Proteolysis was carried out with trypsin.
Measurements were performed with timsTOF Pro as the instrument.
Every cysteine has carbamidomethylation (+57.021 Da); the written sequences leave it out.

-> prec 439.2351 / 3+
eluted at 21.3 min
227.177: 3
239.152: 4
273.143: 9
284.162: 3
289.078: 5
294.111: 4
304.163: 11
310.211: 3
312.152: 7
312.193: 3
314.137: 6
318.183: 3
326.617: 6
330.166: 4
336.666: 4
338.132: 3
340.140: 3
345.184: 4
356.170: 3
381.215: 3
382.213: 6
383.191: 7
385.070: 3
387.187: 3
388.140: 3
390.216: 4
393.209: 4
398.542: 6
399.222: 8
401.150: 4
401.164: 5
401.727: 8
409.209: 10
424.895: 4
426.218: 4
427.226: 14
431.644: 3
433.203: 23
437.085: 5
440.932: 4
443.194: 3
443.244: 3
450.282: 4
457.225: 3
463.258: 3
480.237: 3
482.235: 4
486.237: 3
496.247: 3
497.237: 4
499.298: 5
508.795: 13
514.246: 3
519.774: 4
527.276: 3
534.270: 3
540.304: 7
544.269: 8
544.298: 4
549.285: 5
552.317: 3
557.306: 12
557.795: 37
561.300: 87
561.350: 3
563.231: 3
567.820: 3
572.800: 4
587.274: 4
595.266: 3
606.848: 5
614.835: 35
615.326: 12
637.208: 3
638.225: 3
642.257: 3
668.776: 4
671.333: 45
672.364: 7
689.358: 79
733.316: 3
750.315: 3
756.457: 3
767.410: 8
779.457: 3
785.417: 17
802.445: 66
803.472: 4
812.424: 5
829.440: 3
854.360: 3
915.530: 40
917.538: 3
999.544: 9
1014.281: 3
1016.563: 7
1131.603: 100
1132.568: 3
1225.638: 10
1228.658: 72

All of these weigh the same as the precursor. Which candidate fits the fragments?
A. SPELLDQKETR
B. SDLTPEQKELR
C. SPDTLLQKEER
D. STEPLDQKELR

Answer: C
How many b and y ions does each candidate match? 6 for A, 6 for B, 15 for C and 2 for D.

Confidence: almost certain
Assignments: 304.163 (y2) | 433.203 (y3) | 561.300 (y4) | 689.358 (y5) | 345.184 (y5^2) | 802.445 (y6) | 401.727 (y6^2) | 915.530 (y7) | 1016.563 (y8) | 508.795 (y8^2) | 1131.603 (y9) | 1228.658 (y10) | 614.835 (y10^2) | 401.164 (b4) | 514.246 (b5) | 544.269 (y4-NH3) | 336.666 (y5-NH3^2) | 785.417 (y6-NH3) | 393.209 (y6-NH3^2) | 999.544 (y8-NH3) | 557.306 (y9-H2O^2) | 557.795 (y9-NH3^2) | 496.247 (b5-H2O) | 227.177 (int(LL)) | 314.137 (int(PDT)) | 330.166 (int(DTL)) | 387.187 (int(KEE)) | 540.304 (int(PDTLL))